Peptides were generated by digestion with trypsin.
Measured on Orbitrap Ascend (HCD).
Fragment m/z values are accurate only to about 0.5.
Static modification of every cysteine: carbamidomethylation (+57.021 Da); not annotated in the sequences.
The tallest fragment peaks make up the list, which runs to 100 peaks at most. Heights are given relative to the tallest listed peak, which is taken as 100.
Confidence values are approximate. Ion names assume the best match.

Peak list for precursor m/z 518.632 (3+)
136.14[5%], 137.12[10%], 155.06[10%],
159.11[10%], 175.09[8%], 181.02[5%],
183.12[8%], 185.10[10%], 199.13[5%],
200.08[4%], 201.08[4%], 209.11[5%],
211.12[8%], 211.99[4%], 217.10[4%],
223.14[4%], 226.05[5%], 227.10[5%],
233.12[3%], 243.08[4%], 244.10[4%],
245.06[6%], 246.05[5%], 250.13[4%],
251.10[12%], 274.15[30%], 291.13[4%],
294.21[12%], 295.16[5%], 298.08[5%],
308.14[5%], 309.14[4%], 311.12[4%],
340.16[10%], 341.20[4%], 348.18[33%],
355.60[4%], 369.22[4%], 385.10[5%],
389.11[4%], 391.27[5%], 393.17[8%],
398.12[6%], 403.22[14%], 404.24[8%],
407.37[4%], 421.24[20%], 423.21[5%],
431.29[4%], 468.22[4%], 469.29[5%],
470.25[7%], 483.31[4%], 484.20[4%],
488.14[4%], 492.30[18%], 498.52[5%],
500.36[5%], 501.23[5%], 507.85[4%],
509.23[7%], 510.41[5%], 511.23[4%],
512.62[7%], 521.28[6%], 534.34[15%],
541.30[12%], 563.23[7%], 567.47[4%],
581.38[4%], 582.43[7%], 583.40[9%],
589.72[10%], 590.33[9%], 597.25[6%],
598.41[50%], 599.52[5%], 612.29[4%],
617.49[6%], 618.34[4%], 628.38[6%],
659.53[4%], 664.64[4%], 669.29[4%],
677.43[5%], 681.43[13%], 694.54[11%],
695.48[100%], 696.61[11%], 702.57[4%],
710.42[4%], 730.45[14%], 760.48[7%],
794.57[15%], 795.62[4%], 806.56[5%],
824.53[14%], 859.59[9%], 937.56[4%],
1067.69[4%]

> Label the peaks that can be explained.
y1 +R(+10.01) (185.10); y4 +GWL (541.30); y5 +G (598.41); y6 +P (695.48); y6++ (348.18); y7 +E (824.53); y8 +L (937.56); y8++ (469.29); b2 +HL (251.10); b3 +G (308.14); b3++ (155.06); b4 +L (421.24); b7 +VPL (730.45); b8 +E (859.59); b2-H2O (233.12); b4-H2O (403.22); a2 (223.14); a5 (492.30); W immonium (159.11); y5 isotope (599.52); y6 isotope (696.61)

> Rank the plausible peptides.
HLGLVPLEPGGWLR(+10.01)
P(correct): 98%